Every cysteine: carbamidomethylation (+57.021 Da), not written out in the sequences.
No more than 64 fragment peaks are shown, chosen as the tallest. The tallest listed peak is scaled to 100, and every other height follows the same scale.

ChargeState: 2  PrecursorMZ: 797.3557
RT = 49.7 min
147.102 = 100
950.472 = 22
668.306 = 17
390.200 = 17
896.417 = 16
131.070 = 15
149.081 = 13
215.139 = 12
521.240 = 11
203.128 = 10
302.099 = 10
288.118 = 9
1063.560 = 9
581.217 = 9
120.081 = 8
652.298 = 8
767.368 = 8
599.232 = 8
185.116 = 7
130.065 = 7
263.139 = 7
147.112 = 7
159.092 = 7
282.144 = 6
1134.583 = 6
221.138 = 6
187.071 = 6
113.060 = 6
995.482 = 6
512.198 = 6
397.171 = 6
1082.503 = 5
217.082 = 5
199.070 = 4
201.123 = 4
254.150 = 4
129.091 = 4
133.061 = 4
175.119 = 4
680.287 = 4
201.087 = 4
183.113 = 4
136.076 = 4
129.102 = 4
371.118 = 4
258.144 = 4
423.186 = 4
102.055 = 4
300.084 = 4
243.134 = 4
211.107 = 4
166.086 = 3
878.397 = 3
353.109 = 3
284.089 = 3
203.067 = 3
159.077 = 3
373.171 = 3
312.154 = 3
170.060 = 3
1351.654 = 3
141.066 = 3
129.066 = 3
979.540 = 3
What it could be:
1. (pyro)-QVADDSVEVFMNEK, very strong
Chemical formula: C68H104N16O26S; Share of listed intensity explained: 34%; Bonds covered: 11 of 13
Fragment matches: immonium E 102.06, immonium F 120.08, y1-18 129.10, y1 147.11, a2 183.11, b2 211.11, a3 254.15, y2-18 258.14, b3 282.14, internal ADD 302.10, y3-17 373.17, y3 390.20, b4 397.17, b5 512.20, y4 521.24, b6-18 581.22, b6 599.23, y5 668.31, b7-18 680.29, y6 767.37, y7-18 878.40, y7 896.42, y8 995.48, y9 1082.50

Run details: Digestion protease: trypsin. Acquisition: HCD on Q Exactive HF.